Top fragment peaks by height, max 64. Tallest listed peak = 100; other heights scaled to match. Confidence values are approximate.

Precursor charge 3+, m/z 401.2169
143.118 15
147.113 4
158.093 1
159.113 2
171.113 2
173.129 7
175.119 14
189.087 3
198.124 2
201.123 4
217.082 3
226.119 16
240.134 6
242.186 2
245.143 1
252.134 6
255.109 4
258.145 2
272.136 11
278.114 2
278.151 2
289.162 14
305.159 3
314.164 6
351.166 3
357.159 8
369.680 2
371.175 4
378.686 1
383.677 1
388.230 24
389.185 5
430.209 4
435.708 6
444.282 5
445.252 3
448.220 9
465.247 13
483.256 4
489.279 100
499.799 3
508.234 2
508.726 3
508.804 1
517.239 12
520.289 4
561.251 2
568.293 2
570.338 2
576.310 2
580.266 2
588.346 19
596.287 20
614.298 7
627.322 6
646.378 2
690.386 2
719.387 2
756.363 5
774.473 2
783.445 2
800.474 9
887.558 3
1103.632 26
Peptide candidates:
  EKPQMVTVNR (confidence 0.99)
Elemental formula: C50H88N16O16S; Calculated monoisotopic mass: 1200.6285 Da; Precursor mass error: +0.3 ppm; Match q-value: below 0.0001; Species: Mus musculus; Measured neutral mass: 1200.629 Da
Peaks accounted for:
158.093: y1-NH3+
173.129: internal VT-CO
175.119: y1+
198.124: internal PQ-CO
201.123: internal VT
226.119: internal PQ
240.134: b2-H2O+
245.143: y4++
258.145: b2+
272.136: y2-NH3+
289.162: y2+
357.159: internal PQM
388.230: y3+
465.247: b4-H2O+
483.256: b4+
489.279: y4+
570.338: y5-H2O+
588.346: y5+
596.287: b5-H2O+
614.298: b5+
719.387: y6+

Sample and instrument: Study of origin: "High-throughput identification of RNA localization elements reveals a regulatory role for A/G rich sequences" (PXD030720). Sample origin: Mus musculus. Sample details: material: RNA pull-down eluate from differentiated neuronal cell lysate; extract: desthiobiotinylated RNA affinity purification. Digest: trypsin. Spectra from Q Exactive HF. The peak lists were processed by MaxQuant, which moves fragments of known charge to their 1+ m/z.